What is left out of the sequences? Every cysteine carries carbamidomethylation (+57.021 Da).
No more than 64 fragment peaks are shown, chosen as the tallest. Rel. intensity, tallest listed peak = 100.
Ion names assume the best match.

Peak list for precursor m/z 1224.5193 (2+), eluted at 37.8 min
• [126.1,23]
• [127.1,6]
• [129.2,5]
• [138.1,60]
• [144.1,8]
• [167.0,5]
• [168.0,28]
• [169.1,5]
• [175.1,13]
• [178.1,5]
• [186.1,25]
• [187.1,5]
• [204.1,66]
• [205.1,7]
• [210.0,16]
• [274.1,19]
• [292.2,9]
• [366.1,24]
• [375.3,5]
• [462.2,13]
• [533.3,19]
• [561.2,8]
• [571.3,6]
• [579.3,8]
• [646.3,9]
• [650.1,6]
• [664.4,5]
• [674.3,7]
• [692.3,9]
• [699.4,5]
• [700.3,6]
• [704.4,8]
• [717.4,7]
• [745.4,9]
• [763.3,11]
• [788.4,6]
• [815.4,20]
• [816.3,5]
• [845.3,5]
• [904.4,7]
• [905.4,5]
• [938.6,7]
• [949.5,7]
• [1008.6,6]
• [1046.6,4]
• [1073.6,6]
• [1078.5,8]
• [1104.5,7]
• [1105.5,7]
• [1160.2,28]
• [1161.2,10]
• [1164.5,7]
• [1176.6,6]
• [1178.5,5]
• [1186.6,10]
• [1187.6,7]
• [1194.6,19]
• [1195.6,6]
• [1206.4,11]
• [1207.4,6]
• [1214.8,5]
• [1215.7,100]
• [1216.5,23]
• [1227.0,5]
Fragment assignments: {"175.1": "y1", "375.3": "y3", "704.4": "y6", "904.4": "y8", "1104.5": "y10", "1160.2": "y21^2", "571.3": "b5", "700.3": "b6", "815.4": "b7", "1073.6": "b9", "1215.7": "precursor-18^2", "905.4": "y8 iso1"}
ID: ERVGEEDEEAAEAEAEAEEAER
Probability: 99%
Alternatives: none
PTMs: none
Chemical formula: C96H150N28O47
Precursor mass error: +1.3 ppm
Explained intensity: 26%
Protein: Neurosecretory protein VGF (VGF, O15240)
Residues: 376-397

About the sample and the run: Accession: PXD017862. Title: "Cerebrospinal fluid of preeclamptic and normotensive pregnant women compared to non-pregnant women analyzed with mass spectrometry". The sample comes from Homo sapiens. Recorded for this sample: material: cerebrospinal fluid. The proteins underwent trypsin digestion. How were the spectra acquired? On Orbitrap Fusion Lumos, using HCD. Fragment m/z values are accurate only to about 0.5.